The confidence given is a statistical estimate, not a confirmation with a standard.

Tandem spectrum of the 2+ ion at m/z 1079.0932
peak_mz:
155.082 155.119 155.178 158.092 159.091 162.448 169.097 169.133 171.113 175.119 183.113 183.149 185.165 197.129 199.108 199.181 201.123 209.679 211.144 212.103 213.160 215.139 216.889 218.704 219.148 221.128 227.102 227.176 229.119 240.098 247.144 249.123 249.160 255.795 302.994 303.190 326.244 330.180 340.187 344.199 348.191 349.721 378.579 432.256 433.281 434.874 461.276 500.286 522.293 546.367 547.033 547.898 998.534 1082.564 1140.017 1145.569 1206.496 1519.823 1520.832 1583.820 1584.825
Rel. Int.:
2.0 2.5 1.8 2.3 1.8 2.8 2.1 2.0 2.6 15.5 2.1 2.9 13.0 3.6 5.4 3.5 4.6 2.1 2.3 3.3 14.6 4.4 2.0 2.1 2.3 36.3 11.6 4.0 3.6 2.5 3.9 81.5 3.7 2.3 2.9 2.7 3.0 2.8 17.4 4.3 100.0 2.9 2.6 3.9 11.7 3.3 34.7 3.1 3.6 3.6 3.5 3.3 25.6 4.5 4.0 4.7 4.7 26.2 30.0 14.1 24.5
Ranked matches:
1) TFVIIPELVM[Oxidation]PNQQVASVR (0.90)
Modified residues: oxidation on M10 | Molecular formula: C97H161N25O28S | Calculated monoisotopic mass: 2156.1664 Da | Measured neutral mass: 2156.172 Da
Matched peaks:
158.09  y1-NH3
171.11  int VA
175.12  y1
183.15  int IP-CO
185.17  int VI-CO
199.11  int PE-CO
199.18  int II-CO
211.14  int IP
212.10  int PN
213.16  int VI
219.15  int FV-CO
221.13  a2
227.10  int PE
227.18  int II
247.14  int FV
249.12  b2
326.24  int VII
330.18  b3-H2O
340.19  int IPE
348.19  b3
432.26  y4
433.28  a4
461.28  b4
998.53  y9
1145.57  y10
1519.82  y14-CH4SO
1520.83  y14-CH4SO 13C
1583.82  y14
1584.83  y14 13C

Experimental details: The enzyme used for digestion was trypsin. Data were collected with HCD fragmentation on Q Exactive.